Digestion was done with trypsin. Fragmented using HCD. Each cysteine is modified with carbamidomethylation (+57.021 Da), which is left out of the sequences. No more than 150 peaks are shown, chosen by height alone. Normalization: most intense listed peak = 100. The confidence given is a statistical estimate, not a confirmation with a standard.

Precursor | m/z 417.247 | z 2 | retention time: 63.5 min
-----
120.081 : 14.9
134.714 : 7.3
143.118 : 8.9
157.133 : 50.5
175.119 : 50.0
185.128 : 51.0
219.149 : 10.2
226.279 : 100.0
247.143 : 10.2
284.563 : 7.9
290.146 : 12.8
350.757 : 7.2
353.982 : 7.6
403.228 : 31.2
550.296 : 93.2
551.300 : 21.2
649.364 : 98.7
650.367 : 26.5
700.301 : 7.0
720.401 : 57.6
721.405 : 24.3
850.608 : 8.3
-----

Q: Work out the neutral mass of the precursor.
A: Evaluating 2 × (m/z − 1.00728) gives 832.479 Da.

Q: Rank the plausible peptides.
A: LAVFIDR (prob. 99%)

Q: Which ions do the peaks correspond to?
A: 120.08 (immonium F), 157.13 (a2), 175.12 (y1), 185.13 (b2), 219.15 (int(VF-CO)), 247.14 (int(VF)), 290.15 (y2), 403.23 (y3), 550.30 (y4), 551.30 (y4 iso1), 649.36 (y5), 650.37 (y5 iso1), 720.40 (y6), 721.41 (y6 iso1)

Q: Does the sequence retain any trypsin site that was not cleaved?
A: The peptide contains none.

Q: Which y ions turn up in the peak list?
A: y1, y2, y3, y4, y5 and y6.